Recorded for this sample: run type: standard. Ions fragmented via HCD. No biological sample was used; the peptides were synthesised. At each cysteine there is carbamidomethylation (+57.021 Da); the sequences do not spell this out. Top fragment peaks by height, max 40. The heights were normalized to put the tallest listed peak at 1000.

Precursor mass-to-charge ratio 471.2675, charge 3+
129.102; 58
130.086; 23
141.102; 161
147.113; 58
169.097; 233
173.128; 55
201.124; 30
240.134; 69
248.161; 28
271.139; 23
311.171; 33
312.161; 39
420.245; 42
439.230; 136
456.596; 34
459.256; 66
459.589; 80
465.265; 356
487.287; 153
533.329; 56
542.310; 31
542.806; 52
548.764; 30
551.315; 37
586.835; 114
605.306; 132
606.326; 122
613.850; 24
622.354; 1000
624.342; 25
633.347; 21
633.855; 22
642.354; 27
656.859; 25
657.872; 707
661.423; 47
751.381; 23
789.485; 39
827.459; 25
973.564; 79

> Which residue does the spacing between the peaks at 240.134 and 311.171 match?
A difference of 71.037 is observed; it matches alanine (A), residue mass 71.037.

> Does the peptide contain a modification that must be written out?
None to report.

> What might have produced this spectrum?
PAAAQPSQKITATK
Certainty: 0.99

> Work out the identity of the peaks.
147.113: y1
248.161: y2
420.245: y4
533.329: y5
661.423: y6
789.485: y7
973.564: y9
487.287: y9^2
551.315: y10^2
586.835: y11^2
622.354: y12^2
657.872: y13^2
169.097: b2
240.134: b3
311.171: b4
439.230: b5
633.347: b13^2
129.102: y1-H2O
130.086: y1-NH3
542.310: y10-H2O^2
542.806: y10-NH3^2
605.306: b7-H2O
624.342: b13-H2O^2
141.102: a2
465.265: prec-H2O^3
271.139: int AAQ
633.855: b13^2 isotope

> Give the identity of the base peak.
The peak at m/z 622.354 is the ion y12^2, which here means the last 12 residues (AAQPSQKITATK), charge 2+.